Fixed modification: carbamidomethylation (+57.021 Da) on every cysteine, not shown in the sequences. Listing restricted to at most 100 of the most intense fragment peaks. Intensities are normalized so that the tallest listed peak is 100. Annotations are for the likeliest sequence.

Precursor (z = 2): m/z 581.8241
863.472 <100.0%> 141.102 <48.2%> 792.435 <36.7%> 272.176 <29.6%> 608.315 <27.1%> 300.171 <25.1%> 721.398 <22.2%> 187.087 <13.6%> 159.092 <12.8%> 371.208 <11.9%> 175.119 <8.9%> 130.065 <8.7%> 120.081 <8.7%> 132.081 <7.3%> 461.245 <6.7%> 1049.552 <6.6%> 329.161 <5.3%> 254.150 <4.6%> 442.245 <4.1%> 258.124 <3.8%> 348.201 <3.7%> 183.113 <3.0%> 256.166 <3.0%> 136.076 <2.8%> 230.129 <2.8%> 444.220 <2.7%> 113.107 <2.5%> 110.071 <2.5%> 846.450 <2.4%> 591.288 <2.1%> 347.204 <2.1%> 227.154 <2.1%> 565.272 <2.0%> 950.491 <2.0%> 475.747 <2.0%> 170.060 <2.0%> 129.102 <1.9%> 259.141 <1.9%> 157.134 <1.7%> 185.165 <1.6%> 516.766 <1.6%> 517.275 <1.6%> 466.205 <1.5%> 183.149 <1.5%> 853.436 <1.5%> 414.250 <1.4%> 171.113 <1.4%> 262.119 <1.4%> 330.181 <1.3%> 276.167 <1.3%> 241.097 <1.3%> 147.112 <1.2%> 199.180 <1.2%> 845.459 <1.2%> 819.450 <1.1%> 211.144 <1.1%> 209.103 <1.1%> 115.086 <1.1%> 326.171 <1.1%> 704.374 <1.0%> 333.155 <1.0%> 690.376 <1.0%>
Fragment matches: 175.119 (y1 +R), 276.167 (y2 +T), 347.204 (y3 +A), 461.245 (y4 +N), 608.315 (y5 +F), 721.398 (y6 +I), 792.435 (y7 +A), 863.472 (y8 +A), 1049.552 (y9 +W), 300.171 (b2 +LW), 371.208 (b3 +A), 442.245 (b4 +A), 259.141 (y2-NH3), 330.181 (y3-NH3), 444.220 (y4-NH3), 591.288 (y5-NH3), 704.374 (y6-NH3), 845.459 (y8-H2O), 846.450 (y8-NH3), 516.766 (y9-NH3++), 272.176 (a2), 414.250 (a4), 230.129 (internal WA-CO), 256.166 (internal AAI), 258.124 (internal WA), 262.119 (internal FN), 329.161 (internal WAA), 333.155 (internal FNA), 120.081 (imm(F)), 159.092 (imm(W))
Peptide call: LWAAIFNATR
Assignment confidence: 99%
Formula: C55H83N15O13
Calculated monoisotopic mass: 1161.6295 Da
Precursor error: +3.6 ppm
Cleavages seen: 9 of 9
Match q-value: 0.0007
Neutral mass: 1161.634 Da
Stretches of unproven order: none

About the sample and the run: For digestion, trypsin was used. Fragmentation by HCD; spectra measured on Orbitrap Exploris 480.